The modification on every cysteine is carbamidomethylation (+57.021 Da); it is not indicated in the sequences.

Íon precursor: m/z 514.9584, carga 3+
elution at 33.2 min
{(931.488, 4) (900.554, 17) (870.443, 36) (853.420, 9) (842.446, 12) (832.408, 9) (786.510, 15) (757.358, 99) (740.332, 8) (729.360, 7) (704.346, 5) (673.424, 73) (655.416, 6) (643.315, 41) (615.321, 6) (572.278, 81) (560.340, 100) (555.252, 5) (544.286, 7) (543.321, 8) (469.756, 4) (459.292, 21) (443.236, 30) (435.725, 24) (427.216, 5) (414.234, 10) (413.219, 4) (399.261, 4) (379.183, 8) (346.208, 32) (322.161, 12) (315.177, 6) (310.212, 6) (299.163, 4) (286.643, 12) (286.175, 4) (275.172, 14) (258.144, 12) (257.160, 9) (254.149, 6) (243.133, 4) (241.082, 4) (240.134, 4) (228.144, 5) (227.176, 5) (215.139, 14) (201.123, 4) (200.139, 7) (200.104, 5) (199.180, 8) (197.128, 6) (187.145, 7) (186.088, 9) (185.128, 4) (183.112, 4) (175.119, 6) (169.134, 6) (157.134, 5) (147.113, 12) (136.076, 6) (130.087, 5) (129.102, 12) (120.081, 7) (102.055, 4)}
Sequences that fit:
  RASQEANLLTLAQK	near certain
Chemical formula: C65H115N21O22; Calculated monoisotopic mass: 1541.8526 Da; Mass error: +0.5 ppm; Order not shown by the fragments: R1-A2
Peak labels:
{(931.488, 4)(?) (900.554, 17)(y8+) (870.443, 36)(b8+) (853.420, 9)(b8-NH3+) (842.446, 12)(a8+) (832.408, 9)(?) (786.510, 15)(y7+) (757.358, 99)(b7+) (740.332, 8)(b7-NH3+) (729.360, 7)(a7+) (704.346, 5)(?) (673.424, 73)(y6+) (655.416, 6)(y6-H2O+) (643.315, 41)(b6+) (615.321, 6)(a6+) (572.278, 81)(b5+) (560.340, 100)(y5+) (555.252, 5)(b5-NH3+) (544.286, 7)(a5+) (543.321, 8)(?) (469.756, 4)(?) (459.292, 21)(y4+) (443.236, 30)(b4+) (435.725, 24)(b8++) (427.216, 5)(b8-NH3++) (414.234, 10)(TLAQ internal) (413.219, 4)(?) (399.261, 4)(LTLA internal) (379.183, 8)(b7++) (346.208, 32)(y3+) (322.161, 12)(b6++) (315.177, 6)(b3+) (310.212, 6)(?) (299.163, 4)(?) (286.643, 12)(b5++) (286.175, 4)(TLA internal) (275.172, 14)(y2+) (258.144, 12)(y2-NH3+) (257.160, 9)(y2-H2O+) (254.149, 6)(?) (243.133, 4)(?) (241.082, 4)(?) (240.134, 4)(?) (228.144, 5)(b2+) (227.176, 5)(LL internal) (215.139, 14)(LT internal) (201.123, 4)(?) (200.139, 7)(?) (200.104, 5)(AQ internal) (199.180, 8)(LL-CO internal) (197.128, 6)(LT-H2O internal) (187.145, 7)(LT-CO internal) (186.088, 9)(AN internal) (185.128, 4)(LA internal) (183.112, 4)(?) (175.119, 6)(?) (169.134, 6)(?) (157.134, 5)(LA-CO internal) (147.113, 12)(y1+) (136.076, 6)(?) (130.087, 5)(y1-NH3+) (129.102, 12)(y1-H2O+) (120.081, 7)(?) (102.055, 4)(immonium E)}

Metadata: Recorded for this sample: run type: standard. Fragmentation method: HCD. Source: synthetic peptides.